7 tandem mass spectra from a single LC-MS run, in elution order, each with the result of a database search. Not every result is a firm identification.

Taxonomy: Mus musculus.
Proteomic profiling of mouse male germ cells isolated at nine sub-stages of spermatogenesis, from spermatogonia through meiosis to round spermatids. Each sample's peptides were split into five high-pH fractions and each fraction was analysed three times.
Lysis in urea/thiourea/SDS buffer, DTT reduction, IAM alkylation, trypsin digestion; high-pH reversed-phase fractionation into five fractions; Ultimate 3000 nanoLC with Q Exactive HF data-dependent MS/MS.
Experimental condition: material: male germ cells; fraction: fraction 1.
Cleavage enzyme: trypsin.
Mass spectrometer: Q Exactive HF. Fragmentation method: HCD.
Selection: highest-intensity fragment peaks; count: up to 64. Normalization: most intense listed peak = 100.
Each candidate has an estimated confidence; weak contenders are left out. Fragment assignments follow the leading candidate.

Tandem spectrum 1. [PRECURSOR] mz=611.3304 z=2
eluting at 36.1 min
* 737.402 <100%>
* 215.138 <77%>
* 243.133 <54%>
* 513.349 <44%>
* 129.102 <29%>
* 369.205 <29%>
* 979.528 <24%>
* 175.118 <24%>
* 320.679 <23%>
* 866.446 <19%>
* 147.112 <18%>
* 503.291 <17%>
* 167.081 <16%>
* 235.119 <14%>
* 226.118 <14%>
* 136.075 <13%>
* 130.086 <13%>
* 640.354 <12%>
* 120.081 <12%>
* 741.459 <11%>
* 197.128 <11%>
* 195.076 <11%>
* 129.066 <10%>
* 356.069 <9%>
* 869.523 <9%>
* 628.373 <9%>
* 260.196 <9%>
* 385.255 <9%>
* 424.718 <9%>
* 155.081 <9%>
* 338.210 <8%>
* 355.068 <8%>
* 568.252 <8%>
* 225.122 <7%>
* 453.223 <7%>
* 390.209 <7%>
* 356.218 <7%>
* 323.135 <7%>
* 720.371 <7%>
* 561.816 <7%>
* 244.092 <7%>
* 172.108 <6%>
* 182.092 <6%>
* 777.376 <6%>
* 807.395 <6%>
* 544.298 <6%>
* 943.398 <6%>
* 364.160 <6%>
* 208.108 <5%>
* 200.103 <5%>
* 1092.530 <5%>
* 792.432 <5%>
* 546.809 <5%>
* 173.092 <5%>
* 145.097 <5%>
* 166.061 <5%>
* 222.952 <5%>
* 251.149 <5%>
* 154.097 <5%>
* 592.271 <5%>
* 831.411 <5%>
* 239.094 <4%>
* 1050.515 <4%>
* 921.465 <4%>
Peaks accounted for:
  175.118 y1
  390.209 y3
  503.291 y4
  640.354 y5
  320.679 y5++
  737.402 y6
  369.205 y6++
  866.446 y7
  979.528 y8
  546.809 y9++
  243.133 b2
  356.218 b3
  720.371 y6-NH3
  424.718 y7-H2O++
  225.122 b2-H2O
  338.210 b3-H2O
  215.138 a2
  235.119 PH internal
  251.149 HL internal
  364.160 EPH internal
ID: EILEPHLNTR
Conf.: confident, 99%
Matched intensity: 53%; Protein's organism: Mus musculus

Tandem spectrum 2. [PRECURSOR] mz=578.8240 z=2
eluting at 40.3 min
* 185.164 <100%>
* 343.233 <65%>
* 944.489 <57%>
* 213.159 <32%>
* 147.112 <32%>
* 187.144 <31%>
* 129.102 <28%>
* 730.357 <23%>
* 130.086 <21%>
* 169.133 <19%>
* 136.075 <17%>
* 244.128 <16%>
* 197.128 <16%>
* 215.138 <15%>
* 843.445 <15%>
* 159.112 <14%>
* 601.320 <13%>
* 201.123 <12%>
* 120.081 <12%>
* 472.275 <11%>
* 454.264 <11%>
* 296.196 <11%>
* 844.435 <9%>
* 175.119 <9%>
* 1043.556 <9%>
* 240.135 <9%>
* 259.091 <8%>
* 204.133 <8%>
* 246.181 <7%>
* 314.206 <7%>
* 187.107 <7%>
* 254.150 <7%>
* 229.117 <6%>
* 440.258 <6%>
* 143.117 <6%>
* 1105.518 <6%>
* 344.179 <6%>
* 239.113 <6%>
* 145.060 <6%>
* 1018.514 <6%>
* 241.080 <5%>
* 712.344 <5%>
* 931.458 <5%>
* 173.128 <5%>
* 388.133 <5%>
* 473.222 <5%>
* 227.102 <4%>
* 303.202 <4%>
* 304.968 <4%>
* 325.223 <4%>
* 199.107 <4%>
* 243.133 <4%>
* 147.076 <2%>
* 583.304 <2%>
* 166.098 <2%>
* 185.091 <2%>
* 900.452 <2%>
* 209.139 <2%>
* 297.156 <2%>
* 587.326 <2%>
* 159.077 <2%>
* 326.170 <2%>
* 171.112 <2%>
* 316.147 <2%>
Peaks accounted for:
  147.112 y1
  246.181 y2
  343.233 y3
  472.275 y4
  601.320 y5
  730.357 y6
  843.445 y7
  944.489 y8
  1043.556 y9
  213.159 b2
  314.206 b3
  129.102 y1-H2O
  130.086 y1-NH3
  325.223 y3-H2O
  454.264 y4-H2O
  583.304 y5-H2O
  712.344 y6-H2O
  296.196 b3-H2O
  185.164 a2
  169.133 PV-CO internal
  173.128 VT-CO internal
  187.144 TL-CO internal
  197.128 PV internal
  199.107 EP-CO internal
  201.123 VT internal
  215.138 TL internal
  227.102 EP internal
  241.080 EE-H2O internal
  243.133 LE internal
  259.091 EE internal
  326.170 EPV internal
  344.179 TLE internal
  388.133 EEE internal
  473.222 TLEE internal
ID: IVTLEEEPVK
Conf.: confident, 99%
Matched intensity: 76%; Protein's organism: Mus musculus

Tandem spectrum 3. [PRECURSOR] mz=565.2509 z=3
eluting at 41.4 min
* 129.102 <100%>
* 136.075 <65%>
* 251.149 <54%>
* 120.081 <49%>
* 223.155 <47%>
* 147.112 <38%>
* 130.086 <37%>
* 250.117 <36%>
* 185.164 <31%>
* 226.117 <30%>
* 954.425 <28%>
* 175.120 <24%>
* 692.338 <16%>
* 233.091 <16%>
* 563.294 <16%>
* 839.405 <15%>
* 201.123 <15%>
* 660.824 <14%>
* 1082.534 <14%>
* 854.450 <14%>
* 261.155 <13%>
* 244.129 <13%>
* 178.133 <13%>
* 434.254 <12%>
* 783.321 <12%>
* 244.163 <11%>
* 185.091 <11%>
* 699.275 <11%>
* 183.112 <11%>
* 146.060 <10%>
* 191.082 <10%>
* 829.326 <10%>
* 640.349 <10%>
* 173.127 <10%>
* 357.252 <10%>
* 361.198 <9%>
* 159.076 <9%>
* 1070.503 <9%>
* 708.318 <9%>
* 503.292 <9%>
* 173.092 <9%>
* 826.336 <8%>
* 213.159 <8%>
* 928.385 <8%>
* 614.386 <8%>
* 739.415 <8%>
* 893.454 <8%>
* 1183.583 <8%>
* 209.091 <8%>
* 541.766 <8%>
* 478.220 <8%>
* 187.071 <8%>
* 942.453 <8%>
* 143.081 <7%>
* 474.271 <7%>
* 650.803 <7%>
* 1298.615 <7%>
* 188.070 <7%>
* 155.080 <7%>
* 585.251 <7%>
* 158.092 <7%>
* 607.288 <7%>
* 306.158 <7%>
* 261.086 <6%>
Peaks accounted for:
  175.120 y1
  478.220 y4
  783.321 y7
  699.275 b6
  158.092 y1-NH3
  191.082 a2
ID: SMHDEVLVSSMDTSR
Conf.: leaning, 65%
Other possibilities: other (doubtful, 35%)

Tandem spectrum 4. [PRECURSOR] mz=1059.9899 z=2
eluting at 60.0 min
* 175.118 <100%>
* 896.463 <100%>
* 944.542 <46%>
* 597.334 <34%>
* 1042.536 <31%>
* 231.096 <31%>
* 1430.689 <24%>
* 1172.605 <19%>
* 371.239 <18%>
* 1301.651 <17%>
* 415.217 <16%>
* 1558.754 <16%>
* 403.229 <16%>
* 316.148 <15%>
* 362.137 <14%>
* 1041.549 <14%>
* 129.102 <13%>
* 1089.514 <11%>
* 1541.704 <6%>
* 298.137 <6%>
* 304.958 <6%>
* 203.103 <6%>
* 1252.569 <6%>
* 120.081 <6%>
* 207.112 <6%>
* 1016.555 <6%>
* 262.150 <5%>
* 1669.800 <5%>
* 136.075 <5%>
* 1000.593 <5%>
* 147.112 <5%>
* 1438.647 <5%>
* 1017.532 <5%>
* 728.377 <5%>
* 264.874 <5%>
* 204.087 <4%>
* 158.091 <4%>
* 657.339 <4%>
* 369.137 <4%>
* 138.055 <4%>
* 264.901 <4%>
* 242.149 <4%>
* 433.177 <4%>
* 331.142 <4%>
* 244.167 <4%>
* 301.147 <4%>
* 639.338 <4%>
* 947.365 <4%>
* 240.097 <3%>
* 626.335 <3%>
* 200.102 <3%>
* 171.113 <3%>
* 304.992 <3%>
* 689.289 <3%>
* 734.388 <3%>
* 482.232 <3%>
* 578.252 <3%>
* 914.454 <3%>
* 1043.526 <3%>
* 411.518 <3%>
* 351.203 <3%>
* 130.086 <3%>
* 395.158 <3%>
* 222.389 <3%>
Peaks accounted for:
  175.118 y1
  371.239 y3
  597.334 y5
  728.377 y6
  896.463 y8
  1172.605 y10
  1301.651 y11
  1430.689 y12
  1558.754 y13
  231.096 b2
  362.137 b3
  433.177 b4
  689.289 b6
  158.091 y1-NH3
  203.103 a2
  200.102 AQ internal
  331.142 MAQ internal
  136.075 imm(Y)
ID: TEMAQQEEIYPAMPEPVR
Conf.: confident, 99%
Matched intensity: 56%; Protein's organism: Mus musculus

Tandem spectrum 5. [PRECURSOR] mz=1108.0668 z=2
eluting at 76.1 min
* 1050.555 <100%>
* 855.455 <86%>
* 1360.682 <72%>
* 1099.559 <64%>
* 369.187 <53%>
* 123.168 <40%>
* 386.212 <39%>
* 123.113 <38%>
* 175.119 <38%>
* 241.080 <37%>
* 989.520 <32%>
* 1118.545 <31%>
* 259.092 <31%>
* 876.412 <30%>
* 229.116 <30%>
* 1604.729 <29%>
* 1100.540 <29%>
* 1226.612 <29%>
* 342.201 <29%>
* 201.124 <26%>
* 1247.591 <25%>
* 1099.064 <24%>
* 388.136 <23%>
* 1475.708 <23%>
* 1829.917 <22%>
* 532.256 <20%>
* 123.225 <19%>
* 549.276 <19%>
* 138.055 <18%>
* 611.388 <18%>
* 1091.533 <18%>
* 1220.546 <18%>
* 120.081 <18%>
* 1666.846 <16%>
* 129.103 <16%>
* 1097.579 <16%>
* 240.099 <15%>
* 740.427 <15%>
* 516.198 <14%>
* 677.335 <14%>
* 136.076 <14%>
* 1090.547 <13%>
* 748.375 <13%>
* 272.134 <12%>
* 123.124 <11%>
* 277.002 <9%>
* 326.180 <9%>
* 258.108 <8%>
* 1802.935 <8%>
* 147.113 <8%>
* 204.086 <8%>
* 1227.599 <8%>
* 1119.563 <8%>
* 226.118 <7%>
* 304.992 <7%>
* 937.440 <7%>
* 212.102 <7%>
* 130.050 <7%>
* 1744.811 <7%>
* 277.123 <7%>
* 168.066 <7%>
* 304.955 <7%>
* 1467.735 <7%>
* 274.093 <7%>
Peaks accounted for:
  175.119 y1
  386.212 y3
  549.276 y4
  677.335 y5
  748.375 y6
  989.520 y8
  1118.545 y9
  1247.591 y10
  1360.682 y11
  1475.708 y12
  1604.729 y13
  1050.555 y17++
  229.116 b2
  342.201 b3
  611.388 b5
  740.427 b6
  855.455 b7
  1097.579 b9
  1226.612 b10
  1666.846 b14
  1829.917 b15
  272.134 y2-NH3
  369.187 y3-NH3
  532.256 y4-NH3
  1100.540 y9-H2O
  201.124 a2
  1099.064 p-H2O++
  1099.559 p-NH3++
  212.102 PN internal
  241.080 EE-H2O internal
  259.092 EE internal
  136.076 imm(Y)
ID: DIILREDLEELQAQYPNR
Conf.: confident, 99%
Matched intensity: 70%; Protein's organism: Mus musculus

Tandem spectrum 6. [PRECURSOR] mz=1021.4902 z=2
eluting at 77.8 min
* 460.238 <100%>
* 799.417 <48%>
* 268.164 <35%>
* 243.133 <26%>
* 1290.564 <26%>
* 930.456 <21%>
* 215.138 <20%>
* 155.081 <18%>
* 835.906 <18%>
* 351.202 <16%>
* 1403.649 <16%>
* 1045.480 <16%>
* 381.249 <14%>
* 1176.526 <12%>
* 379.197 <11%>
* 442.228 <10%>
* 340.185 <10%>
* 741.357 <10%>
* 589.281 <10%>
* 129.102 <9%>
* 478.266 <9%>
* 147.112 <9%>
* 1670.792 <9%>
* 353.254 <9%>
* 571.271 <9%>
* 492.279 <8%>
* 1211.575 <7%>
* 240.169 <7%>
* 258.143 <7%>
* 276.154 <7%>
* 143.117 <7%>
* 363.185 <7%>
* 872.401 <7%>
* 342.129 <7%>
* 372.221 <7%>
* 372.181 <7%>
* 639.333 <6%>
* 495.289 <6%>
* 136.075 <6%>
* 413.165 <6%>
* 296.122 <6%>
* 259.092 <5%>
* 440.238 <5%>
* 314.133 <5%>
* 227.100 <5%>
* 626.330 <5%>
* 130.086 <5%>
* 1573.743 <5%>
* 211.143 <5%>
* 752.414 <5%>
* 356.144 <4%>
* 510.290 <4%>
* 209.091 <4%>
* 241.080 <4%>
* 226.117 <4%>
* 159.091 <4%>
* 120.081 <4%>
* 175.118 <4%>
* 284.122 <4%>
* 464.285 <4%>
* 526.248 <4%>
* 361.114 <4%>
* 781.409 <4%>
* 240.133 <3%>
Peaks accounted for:
  147.112 y1
  276.154 y2
  363.185 y3
  460.238 y4
  589.281 y5
  799.417 y7
  930.456 y8
  1045.480 y9
  1176.526 y10
  1290.564 y11
  1403.649 y12
  1573.743 y14
  1670.792 y15
  835.906 y15++
  243.133 b2
  526.248 b5
  639.333 b6
  752.414 b7
  129.102 y1-H2O
  130.086 y1-NH3
  258.143 y2-H2O
  442.228 y4-H2O
  571.271 y5-H2O
  781.409 y7-H2O
  215.138 a2
  155.081 PG internal
  209.091 EP-H2O internal
  211.143 PL internal
  227.100 EP internal
  241.080 EE-H2O internal
  259.092 EE internal
  268.164 PGL internal
  284.122 EPG internal
  296.122 EPS-H2O internal
  314.133 EPS internal
  340.185 PLE internal
  356.144 EEP internal
  361.114 NMD internal
  381.249 PGLL internal
  413.165 EEPG internal
  495.289 PGLLN internal
  626.330 PGLLNM internal
ID: LEEPGLLNMDMPLEPSEK
Conf.: confident, 99%
Matched intensity: 79%; Protein's organism: Mus musculus

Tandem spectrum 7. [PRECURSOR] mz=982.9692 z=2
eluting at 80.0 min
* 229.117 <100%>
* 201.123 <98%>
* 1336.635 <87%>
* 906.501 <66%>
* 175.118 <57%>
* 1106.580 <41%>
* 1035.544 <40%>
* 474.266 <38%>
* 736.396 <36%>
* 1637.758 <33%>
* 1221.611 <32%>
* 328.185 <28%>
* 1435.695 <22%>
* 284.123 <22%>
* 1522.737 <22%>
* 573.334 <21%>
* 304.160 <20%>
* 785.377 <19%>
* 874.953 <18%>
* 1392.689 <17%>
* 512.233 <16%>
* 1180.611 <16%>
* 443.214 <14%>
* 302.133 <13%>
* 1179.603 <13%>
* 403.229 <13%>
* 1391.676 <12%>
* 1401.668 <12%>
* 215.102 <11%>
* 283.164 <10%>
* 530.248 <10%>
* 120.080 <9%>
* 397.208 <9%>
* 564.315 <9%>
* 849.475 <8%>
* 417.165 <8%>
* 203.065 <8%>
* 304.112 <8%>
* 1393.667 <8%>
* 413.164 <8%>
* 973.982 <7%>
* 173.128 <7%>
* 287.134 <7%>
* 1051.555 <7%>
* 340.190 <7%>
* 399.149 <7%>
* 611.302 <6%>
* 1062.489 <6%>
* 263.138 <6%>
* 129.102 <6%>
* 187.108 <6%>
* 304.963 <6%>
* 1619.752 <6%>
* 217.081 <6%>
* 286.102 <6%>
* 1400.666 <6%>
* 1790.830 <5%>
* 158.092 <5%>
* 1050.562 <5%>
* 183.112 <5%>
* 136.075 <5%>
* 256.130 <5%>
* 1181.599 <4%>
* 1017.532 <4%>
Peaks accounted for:
  175.118 y1
  304.160 y2
  403.229 y3
  474.266 y4
  573.334 y5
  736.396 y6
  849.475 y7
  906.501 y8
  1035.544 y9
  1106.580 y10
  1221.611 y11
  611.302 y11++
  1336.635 y12
  1435.695 y13
  1522.737 y14
  1637.758 y15
  229.117 b2
  328.185 b3
  443.214 b4
  530.248 b5
  1790.830 b17
  158.092 y1-NH3
  287.134 y2-NH3
  1017.532 y9-H2O
  1619.752 y15-H2O
  512.233 b5-H2O
  201.123 a2
  187.108 SV internal
  203.065 DS internal
  215.102 VD internal
  263.138 YV internal
  284.123 VDS-H2O internal
  302.133 VDS internal
  136.075 imm(Y)
ID: DLVDSVDDAEGLYVAVER
Conf.: confident, 99%
Matched intensity: 77%; Protein's organism: Mus musculus